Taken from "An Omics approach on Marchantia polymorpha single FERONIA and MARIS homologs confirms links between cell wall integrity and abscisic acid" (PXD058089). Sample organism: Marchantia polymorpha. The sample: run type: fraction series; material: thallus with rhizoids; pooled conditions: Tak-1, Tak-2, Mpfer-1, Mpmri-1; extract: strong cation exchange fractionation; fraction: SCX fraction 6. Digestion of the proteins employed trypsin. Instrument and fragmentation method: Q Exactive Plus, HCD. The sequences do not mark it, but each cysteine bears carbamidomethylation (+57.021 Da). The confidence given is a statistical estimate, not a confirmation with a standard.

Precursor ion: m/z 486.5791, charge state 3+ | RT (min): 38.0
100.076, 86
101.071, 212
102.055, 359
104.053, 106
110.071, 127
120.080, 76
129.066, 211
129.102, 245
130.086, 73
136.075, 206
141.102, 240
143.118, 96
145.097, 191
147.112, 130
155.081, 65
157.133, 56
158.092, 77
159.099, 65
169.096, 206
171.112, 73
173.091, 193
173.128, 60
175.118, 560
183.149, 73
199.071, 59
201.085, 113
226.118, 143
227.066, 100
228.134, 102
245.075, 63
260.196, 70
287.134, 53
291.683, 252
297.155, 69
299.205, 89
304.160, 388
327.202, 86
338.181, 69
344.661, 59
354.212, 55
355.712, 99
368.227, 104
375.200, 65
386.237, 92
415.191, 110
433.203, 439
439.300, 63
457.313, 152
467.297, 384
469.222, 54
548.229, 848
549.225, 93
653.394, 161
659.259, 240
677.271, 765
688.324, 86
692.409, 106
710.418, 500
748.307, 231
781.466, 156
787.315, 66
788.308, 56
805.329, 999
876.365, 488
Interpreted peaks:
101.071: internal AG-28
102.055: immonium E
129.066: internal AG
141.102: b(3)-18^2
143.118: internal GL-28
158.092: y(1)-17
169.096: b(2)-17
171.112: internal GL
173.091: internal AE-28
175.118: y(1)
201.085: internal AE
226.118: internal PAG
227.066: internal ED-18
245.075: internal ED
287.134: y(2)-17
291.683: b(6)^2
297.155: internal PAGA
299.205: b(3)
304.160: y(2)
327.202: b(7)^2
355.712: b(8)^2
368.227: b(4)-18
386.237: b(4)
415.191: y(3)-18
433.203: y(3)
467.297: b(5)-18
548.229: y(4)
653.394: b(7)
659.259: y(5)-18
677.271: y(5)
692.409: b(8)-18
710.418: b(8)
748.307: y(6)
787.315: y(7)-18
788.308: y(7)-17
805.329: y(7)
876.365: y(8)
Peptide candidates: {"KGLSVPAGAEDEER": "99%"}
PTMs: none | Elemental formula: C60H100N18O24 | Precursor error: -0.2 ppm | Intensity explained: 78% | Backbone bonds with an ion: 10 of 13 | Precursor neutral mass: 1456.715 Da